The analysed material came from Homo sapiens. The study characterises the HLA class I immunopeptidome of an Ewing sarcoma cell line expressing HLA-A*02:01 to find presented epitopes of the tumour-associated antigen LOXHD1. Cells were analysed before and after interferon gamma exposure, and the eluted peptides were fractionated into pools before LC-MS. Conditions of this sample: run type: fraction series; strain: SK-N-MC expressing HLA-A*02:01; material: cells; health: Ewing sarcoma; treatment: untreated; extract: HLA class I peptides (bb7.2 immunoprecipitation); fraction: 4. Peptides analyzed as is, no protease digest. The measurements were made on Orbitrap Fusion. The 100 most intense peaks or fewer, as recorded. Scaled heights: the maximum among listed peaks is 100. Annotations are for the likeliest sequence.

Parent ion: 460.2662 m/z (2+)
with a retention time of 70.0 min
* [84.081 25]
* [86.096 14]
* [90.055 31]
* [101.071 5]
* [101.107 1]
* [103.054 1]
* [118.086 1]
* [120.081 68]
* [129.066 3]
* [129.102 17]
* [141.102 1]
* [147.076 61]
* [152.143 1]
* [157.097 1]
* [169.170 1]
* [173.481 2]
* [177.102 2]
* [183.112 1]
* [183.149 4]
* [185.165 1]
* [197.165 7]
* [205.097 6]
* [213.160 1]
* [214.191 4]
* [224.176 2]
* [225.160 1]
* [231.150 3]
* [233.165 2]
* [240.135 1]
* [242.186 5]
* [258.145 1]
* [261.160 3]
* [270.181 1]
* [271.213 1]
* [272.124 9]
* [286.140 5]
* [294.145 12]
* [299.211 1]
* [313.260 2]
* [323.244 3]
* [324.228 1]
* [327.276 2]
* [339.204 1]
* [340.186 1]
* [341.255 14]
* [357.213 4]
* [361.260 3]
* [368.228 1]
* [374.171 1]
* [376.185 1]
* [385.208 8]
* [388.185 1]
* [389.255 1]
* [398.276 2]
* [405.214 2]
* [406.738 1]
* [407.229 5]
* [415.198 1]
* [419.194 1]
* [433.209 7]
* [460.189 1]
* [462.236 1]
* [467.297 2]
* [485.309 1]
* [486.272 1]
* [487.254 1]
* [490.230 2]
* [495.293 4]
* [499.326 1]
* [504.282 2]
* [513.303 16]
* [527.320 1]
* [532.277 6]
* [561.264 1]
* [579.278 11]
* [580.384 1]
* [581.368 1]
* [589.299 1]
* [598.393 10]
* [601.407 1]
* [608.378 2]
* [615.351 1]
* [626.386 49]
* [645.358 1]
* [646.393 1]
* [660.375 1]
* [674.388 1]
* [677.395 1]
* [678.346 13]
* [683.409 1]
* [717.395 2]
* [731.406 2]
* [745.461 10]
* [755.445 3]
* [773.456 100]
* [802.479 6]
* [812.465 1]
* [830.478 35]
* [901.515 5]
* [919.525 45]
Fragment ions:
* 84.08 = immonium K-NH3
* 86.10 = immonium L/I
* 90.06 = y1
* 101.11 = a1
* 120.08 = immonium F
* 129.07 = y2-H2O
* 129.10 = internal VG-CO
* 147.08 = y2
* 157.10 = internal VG
* 177.10 = internal FG-CO
* 185.17 = internal IV-CO
* 205.10 = internal FG
* 213.16 = internal IV
* 214.19 = a2
* 224.18 = b2-H2O
* 225.16 = b2-NH3
* 233.17 = internal LF-CO
* 242.19 = b2
* 261.16 = internal LF
* 270.18 = internal IVG
* 272.12 = internal VGD
* 286.14 = internal GDL
* 294.15 = y3
* 313.26 = a3
* 323.24 = b3-H2O
* 324.23 = b3-NH3
* 341.26 = b3
* 376.19 = internal DLF
* 385.21 = internal IVGD
* 398.28 = b4
* 406.74 = b8-H2O++
* 407.23 = y4
* 433.21 = internal GDLF
* 485.31 = a5
* 495.29 = b5-H2O
* 513.30 = b5
* 561.26 = y6-H2O
* 579.28 = y6
* 598.39 = a6
* 608.38 = b6-H2O
* 626.39 = b6
* 678.35 = y7
* 745.46 = a7
* 755.45 = b7-H2O
* 773.46 = b7
* 802.48 = a8
* 812.47 = b8-H2O
* 830.48 = b8
* 919.53 = precursor
Putative peptide: KIVGDLFGA [secure, 99%]
PTMs: none
Chemical formula: C43H70N10O12
Mass error: +0.4 ppm
Share of listed intensity explained: 88%
Backbone bonds with an ion: 7 of 8
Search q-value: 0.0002
Protein match: Methionine synthase (MTR, Q99707)
Residues: 717-725
Residues whose order the peaks leave open: K1-I2